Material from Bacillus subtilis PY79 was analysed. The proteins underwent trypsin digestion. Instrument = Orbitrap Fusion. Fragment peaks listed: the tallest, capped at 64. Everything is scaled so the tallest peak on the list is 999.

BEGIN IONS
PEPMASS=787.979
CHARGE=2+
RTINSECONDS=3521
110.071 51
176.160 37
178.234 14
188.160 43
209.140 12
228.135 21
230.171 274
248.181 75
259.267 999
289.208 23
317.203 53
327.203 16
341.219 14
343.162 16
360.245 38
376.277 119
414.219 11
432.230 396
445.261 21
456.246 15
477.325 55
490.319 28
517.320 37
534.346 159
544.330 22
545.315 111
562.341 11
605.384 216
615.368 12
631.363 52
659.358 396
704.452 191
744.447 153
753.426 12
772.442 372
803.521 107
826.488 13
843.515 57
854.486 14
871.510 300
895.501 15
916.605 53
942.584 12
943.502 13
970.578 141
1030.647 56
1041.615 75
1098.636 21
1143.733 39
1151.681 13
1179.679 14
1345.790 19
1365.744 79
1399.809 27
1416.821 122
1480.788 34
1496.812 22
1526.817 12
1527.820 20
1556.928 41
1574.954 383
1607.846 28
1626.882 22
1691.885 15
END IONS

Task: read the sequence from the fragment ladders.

The precursor sits at m/z 787.979 with charge 2+, so the neutral mass is 1573.943 Da.

Stepping through the y ions from the C-terminus, beginning from water plus a proton (19.018):
y1 376.277: +357.259 = K(+229.16)
y2 477.325: +101.048 = T
y3 534.346: +57.021 = G
y4 605.384: +71.038 = A
y5 704.452: +99.068 = V
y6 803.521: +99.069 = V
y7 916.605: +113.084 = L/I
y8 1030.647: +114.042 = N
y9 1143.733: +113.086 = L/I
From the final y ion to the whole peptide (MH+): 431.22 = possibly D + S, after taking off the terminal +229.16 (order not shown)

b-ion ladder, read starting at the N-terminus, from a single proton (1.007):
b1 317.203: +316.196 = S with the terminal +229.16
b2 432.230: +115.027 = D
b3 545.315: +113.085 = L/I
b4 659.358: +114.043 = N
b5 772.442: +113.084 = L/I
b6 871.510: +99.068 = V
b7 970.578: +99.068 = V
b8 1041.615: +71.037 = A
b9 1098.636: +57.021 = G
Remainder from the last b ion to MH+ minus water: 458.30 = possibly K(+229.16) + T (order not shown)

With a calculated mass of 1573.945 Da, [TMT6plex]-SDINLVVAGTK[TMT6plex] is the matched peptide. The steps do not tell L from I, so the letters chosen there are not shown by the ladders.

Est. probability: 0.99
Ions assigned:
376.28 → y(1) +K[TMT6plex]
477.33 → y(2) +T
534.35 → y(3) +G
605.38 → y(4) +A
704.45 → y(5) +V
803.52 → y(6) +V
916.61 → y(7) +L
1030.65 → y(8) +N
1143.73 → y(9) +I
317.20 → b(1) +[TMT6plex]-S
432.23 → b(2) +D
545.32 → b(3) +I
659.36 → b(4) +N
772.44 → b(5) +L
871.51 → b(6) +V
970.58 → b(7) +V
1041.62 → b(8) +A
1098.64 → b(9) +G
414.22 → b(2)-H2O
854.49 → b(6)-NH3
289.21 → a(1)
517.32 → a(3)
631.36 → a(4)
744.45 → a(5)
843.52 → a(6)
942.58 → a(7)
1574.95 → prec
228.14 → internal IN
327.20 → internal NLV
341.22 → internal INL
343.16 → internal DIN
456.25 → internal DINL
230.17 → tag ion